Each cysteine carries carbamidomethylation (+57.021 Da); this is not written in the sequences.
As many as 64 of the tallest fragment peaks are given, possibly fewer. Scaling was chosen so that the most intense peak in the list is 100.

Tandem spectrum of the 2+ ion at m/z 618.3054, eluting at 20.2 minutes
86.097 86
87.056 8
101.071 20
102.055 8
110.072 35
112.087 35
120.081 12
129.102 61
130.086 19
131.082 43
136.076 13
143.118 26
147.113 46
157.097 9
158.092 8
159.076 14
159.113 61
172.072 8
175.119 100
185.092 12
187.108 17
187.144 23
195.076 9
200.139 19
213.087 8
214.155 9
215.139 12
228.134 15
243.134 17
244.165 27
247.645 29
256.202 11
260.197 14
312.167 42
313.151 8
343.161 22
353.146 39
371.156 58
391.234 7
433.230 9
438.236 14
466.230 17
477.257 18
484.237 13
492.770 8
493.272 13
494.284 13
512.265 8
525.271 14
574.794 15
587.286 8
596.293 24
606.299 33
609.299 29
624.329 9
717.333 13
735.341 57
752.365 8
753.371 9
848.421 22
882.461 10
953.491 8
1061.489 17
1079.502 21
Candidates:
1. [-17.0265]-QTGTLEEYRR - secure
Chemical formula: C52H82N16O19
Error: +1.6 ppm
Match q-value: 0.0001
Protein match: GTPase Der (der, A3DE77)
Position in protein: 304-313
Protein's organism: Acetivibrio thermocellus
Stretches of unproven order: Q1-T2, G3-T4, Y8-R9
Peak labels:
immonium L/I: 86.10
immonium Q: 101.07
immonium E: 102.06
immonium R-NH3: 112.09
int(TG-CO): 131.08
immonium Y: 136.08
y1-NH3: 158.09
int(TG): 159.08
y1: 175.12
a2: 185.09
int(TL-CO): 187.14
b2-H2O: 195.08
b2: 213.09
int(TL): 215.14
int(LE): 243.13
a4: 343.16
b4-H2O: 353.15
b4: 371.16
y6++: 433.23
b5-H2O: 466.23
y3-NH3: 477.26
b5: 484.24
y3: 494.28
y8++: 512.27
y4-NH3: 606.30
prec-H2O++: 609.30
y5-NH3: 735.34
y5: 752.37
y6-NH3: 848.42
b9: 1061.49

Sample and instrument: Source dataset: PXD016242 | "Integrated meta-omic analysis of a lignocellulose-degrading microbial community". Sample details: organism: SEM1b microbial consortium (Ruminiclostridium thermocellum, Coprothermobacter proteolyticus, Methanothermobacter thermautotrophicus and others); material: cells from culture; medium: spruce cellulose medium; time: 23 h. Protein cleavage by trypsin. The mass spectrometer used was Q Exactive, with HCD as the fragmentation method.